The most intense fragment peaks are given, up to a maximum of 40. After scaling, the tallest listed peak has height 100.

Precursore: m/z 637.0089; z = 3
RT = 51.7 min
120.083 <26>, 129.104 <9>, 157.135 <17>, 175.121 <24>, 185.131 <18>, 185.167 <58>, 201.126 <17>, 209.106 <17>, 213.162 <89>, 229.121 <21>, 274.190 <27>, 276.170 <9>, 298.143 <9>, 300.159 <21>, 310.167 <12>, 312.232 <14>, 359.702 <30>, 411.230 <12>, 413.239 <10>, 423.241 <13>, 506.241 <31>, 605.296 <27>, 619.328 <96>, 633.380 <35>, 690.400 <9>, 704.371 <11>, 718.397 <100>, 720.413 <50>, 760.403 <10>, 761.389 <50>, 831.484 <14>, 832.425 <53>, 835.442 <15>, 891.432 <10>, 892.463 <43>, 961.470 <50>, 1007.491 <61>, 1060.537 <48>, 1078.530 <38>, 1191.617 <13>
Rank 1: HAPEAIVLAN[Deamidated]GDSPIFTR (confidence 0.99)
Modifications: deamidation on N10; Formula: C85H133N23O27; Calculated monoisotopic mass: 1907.9741 Da; Matched intensity: 71%; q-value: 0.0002; Neutral mass: 1908.005 Da; Residues whose order the peaks leave open: H1-A2, P3-A5, P14-I15
Interpreted peaks: 718.397 -> b7 | 619.328 -> b6 | 213.162 -> int IV | 1007.491 -> y9 | 185.167 -> int IV-CO | 720.413 -> y6 | 892.463 -> y8 | 1078.530 -> y10 | 633.380 -> y5 | 506.241 -> b5 | 359.702 -> b7^2 | 120.083 -> imm F | 175.121 -> y1 | 300.159 -> int LAN[Deamidated] | 185.131 -> int AI | 157.135 -> int AI-CO | 209.106 -> b2 | 835.442 -> y7 | 831.484 -> b8 | 423.241 -> y3 | 1191.617 -> y11 | 310.167 -> b6^2 | 411.230 -> int PEAI | 690.400 -> a7 | 298.143 -> int APE | 276.170 -> y2

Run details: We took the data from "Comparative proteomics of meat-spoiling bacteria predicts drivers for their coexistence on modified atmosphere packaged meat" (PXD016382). Conditions of this sample: material: bacterial cells; medium: meat simulation medium; time: exponential growth phase. Peptides were produced with trypsin as the protease. MS instrument: Q Exactive HF-X | fragmentation: HCD.